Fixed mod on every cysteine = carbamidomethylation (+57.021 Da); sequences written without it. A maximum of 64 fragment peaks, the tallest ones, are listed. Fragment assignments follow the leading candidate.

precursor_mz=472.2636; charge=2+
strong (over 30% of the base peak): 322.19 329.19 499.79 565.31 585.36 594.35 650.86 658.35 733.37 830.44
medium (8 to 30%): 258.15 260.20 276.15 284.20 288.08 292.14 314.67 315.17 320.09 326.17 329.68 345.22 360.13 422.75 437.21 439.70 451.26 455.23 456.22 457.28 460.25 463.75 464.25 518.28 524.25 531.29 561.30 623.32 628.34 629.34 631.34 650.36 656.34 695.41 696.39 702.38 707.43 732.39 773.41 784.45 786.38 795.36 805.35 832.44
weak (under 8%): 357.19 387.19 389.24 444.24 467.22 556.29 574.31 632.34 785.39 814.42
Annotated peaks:
574.31 → y6
631.34 → y7 +G
702.38 → y8 +A
773.41 → y9 +A
830.44 → y10 +G
258.15 → y3-NH3
467.22 → b6-H2O
463.75 → p-NH3 2+
Peptide: LGAAGDIAGAK [0.90]
PTMs: none; Intensity explained: 12%; Cleavages seen: 5 of 10; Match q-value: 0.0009; Source protein: Cytochrome c family protein/iron permease, FTR1 family (MXAN_5946, Q1CZU0); Order taken from the database: D6-K11
Probably mixed in: EGRDVVEPADVAR, charge 3, m/z 471.58; its peaks: y3 345.22, y4 460.25, y5 531.29, y6 628.34, b6 656.34

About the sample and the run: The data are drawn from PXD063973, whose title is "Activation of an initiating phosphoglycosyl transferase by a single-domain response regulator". Biological source: Myxococcus xanthus DK 1622. Proteins were subjected to digestion with trypsin. Measured on Orbitrap Exploris 480 (HCD).